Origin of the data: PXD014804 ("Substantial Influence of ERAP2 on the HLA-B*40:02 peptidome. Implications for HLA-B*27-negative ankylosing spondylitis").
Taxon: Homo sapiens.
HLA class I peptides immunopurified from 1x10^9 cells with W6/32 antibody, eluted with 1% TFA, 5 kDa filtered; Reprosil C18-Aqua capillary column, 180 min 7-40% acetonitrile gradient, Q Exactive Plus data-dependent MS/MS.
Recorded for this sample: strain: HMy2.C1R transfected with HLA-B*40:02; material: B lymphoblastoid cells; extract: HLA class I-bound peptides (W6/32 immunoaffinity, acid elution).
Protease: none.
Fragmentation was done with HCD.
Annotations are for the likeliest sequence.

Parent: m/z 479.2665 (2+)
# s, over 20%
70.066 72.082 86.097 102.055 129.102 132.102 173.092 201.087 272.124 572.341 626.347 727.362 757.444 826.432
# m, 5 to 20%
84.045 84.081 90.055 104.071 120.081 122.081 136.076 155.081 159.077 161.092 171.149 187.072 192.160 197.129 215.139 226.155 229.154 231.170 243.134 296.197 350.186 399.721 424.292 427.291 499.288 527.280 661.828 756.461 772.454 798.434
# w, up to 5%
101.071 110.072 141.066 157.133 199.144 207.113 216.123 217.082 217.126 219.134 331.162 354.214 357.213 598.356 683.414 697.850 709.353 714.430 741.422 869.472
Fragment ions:
132.102 → y1
231.170 → y2
427.291 → y4
757.444 → y7
201.087 → b2
727.362 → b7
826.432 → b8
709.353 → b7-H2O
173.092 → a2
798.434 → a8
171.149 → VV-CO internal
197.129 → PV internal
199.144 → VV internal
217.082 → ES internal
226.155 → KP internal
296.197 → PVV internal
331.162 → SDK internal
424.292 → KPVV internal
70.066 → immonium P
72.082 → immonium V
84.045 → immonium E-H2O
84.081 → immonium K-NH3
86.097 → immonium L/I
102.055 → immonium E
Peptide candidates:
1. AESDKPVVI 0.99
Monoisotopic mass: 956.5179 Da
Precursor mass error: +0.6 ppm
Bonds covered: 4 of 8
Source protein: Beta/gamma crystallin domain-containing protein 1 (CRYBG1, Q9Y4K1)
Protein positions: 1510-1518
Observed mass: 956.518 Da
Order taken from the database: A1-E2, S3-K5, P6-V7